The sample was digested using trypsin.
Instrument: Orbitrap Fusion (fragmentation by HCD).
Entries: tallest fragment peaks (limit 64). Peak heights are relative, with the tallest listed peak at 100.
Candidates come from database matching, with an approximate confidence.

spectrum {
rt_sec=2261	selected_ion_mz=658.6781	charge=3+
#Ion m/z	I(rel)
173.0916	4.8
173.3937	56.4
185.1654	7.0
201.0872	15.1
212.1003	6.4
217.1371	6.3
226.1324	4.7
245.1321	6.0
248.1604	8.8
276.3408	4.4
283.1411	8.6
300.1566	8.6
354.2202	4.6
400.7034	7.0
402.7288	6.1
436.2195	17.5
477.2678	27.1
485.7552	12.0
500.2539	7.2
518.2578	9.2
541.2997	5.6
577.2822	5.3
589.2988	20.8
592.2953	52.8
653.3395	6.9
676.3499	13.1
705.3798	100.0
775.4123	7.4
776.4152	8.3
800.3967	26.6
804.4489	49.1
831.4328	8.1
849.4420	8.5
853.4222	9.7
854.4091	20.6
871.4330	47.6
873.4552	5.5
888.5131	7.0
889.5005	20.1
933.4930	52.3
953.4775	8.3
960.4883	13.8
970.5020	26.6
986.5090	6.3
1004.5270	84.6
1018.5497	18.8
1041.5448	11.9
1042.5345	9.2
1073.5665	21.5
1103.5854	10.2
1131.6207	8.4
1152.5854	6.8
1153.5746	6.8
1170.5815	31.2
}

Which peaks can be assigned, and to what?
248.16 is y2, 477.27 is y4, 592.30 is y5, 705.38 is y6, 804.45 is y7, 402.73 is y7^2+, 933.49 is y8, 1004.53 is y9, 518.26 is b5, 589.30 is b6, 800.40 is b8, 871.43 is b9, 970.50 is b10, 1041.54 is b11, 1170.58 is b12, 986.51 is y9-H2O, 500.25 is b5-H2O, 853.42 is b9-H2O, 854.41 is b9-NH3, 953.48 is b10-NH3, 173.09 is int. AE-CO, 201.09 is int. AE, 283.14 is int. APN, 300.16 is int. VAE

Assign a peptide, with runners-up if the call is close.
  GPYSLAPNAVAEVIDTQTK - 0.98

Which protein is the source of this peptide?
Uncharacterized protein (FEAC_09450, A0A0D8FVC6), residues 117 to 135.

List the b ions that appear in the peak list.
b5, b6, b8, b9, b10, b11 and b12.